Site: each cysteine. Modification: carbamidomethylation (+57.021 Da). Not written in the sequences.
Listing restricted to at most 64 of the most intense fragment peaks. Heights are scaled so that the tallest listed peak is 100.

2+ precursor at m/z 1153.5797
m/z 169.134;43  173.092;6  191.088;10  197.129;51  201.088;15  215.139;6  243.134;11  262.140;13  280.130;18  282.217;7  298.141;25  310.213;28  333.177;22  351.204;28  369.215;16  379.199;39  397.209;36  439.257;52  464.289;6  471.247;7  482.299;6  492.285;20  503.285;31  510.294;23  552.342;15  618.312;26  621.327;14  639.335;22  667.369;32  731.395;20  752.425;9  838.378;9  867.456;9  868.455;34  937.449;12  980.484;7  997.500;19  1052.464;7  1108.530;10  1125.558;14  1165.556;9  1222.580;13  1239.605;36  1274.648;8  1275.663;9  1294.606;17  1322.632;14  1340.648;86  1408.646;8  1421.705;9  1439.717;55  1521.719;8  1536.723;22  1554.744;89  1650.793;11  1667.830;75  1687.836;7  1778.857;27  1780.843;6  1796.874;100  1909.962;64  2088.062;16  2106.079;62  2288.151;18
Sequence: EAPVIELDVTNQEHLDGLADK
Probability correct: 0.99
Elemental formula: C99H160N26O37 | Calculated mass: 2305.1438 Da | Bond coverage: 17 of 20 | Protein match: Enoyl-[acyl-carrier-protein] reductase [NADH] (inhA4, A0ABY3ZBD7) | Position in protein: 57-77 | Neutral mass: 2305.145 Da
Peaks accounted for: 262.140 = y_2+ +DK, 333.177 = y_3+ +A, 503.285 = y_5+ +GL, 618.312 = y_6+ +D, 731.395 = y_7+ +L, 868.455 = y_8+ +H, 997.500 = y_9+ +E, 1125.558 = y_10+ +Q, 1239.605 = y_11+ +N, 1340.648 = y_12+ +T, 1439.717 = y_13+ +V, 1554.744 = y_14+ +D, 1667.830 = y_15+ +L, 1796.874 = y_16+ +E, 1909.962 = y_17+ +I, 2106.079 = y_19+ +PV, 201.088 = b_2+ +EA, 298.141 = b_3+ +P, 397.209 = b_4+ +V, 510.294 = b_5+ +I, 639.335 = b_6+ +E, 752.425 = b_7+ +L, 867.456 = b_8+ +D, 1108.530 = y_10-NH3+, 1222.580 = y_11-NH3+, 1322.632 = y_12-H2O+, 1536.723 = y_14-H2O+, 1650.793 = y_15-NH3+, 1778.857 = y_16-H2O+, 2088.062 = y_19-H2O+, 280.130 = b_3-H2O+, 379.199 = b_4-H2O+, 492.285 = b_5-H2O+, 621.327 = b_6-H2O+, 173.092 = a_2+, 369.215 = a_4+, 482.299 = a_5+, 169.134 = int PV-CO, 197.129 = int PV, 215.139 = int IE-CO, 243.134 = int IE, 310.213 = int PVI, 439.257 = int PVIE, 471.247 = int IELD, 552.342 = int PVIEL, 667.369 = int PVIELD

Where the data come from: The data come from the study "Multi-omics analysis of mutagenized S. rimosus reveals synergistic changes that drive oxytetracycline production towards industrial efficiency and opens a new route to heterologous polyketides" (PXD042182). The sample was prepared from Streptomyces rimosus subsp. rimosus. Sample conditions: material: cells. The sample was digested using trypsin. The mass spectrometer used for acquisition was Q Exactive HF. Fragment m/z values are singly charged equivalents where a charge could be assigned, and as recorded otherwise.